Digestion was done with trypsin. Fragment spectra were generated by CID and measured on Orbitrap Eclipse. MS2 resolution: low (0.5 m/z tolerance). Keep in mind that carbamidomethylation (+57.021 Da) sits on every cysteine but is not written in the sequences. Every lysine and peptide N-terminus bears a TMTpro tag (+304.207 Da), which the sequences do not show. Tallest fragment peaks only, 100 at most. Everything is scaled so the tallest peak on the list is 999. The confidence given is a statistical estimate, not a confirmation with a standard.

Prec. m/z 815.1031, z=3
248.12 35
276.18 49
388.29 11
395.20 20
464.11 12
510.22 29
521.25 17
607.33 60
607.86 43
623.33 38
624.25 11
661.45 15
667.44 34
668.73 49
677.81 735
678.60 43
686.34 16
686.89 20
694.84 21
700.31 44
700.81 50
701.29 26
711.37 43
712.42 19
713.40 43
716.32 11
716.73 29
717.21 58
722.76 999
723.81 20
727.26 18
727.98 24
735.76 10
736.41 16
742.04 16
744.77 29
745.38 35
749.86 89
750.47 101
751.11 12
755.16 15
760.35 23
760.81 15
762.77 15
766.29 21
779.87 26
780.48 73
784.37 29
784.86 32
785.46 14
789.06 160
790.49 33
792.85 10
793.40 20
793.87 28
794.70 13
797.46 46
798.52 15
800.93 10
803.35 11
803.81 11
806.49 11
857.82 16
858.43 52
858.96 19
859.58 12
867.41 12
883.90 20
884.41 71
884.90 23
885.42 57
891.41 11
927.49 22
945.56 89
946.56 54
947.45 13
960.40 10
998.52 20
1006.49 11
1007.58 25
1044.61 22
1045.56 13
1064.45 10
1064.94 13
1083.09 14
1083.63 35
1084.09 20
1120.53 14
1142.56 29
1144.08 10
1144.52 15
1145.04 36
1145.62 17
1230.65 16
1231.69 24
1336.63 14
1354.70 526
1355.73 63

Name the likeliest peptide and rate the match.
TVGDIHNGDWVSFKPY
Confidence in the match: high

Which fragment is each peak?
722.76,b(14)+++
749.86,b(11)++ or y(10)-H2O++
945.56,y(5)
607.33,b(9)++
946.56,y(5) isotope
700.31,b(10)++
711.37,y(3)
790.49,b(5)
1044.61,y(6)
883.90,y(12)++
712.42,y(3) isotope
1045.56,y(6) isotope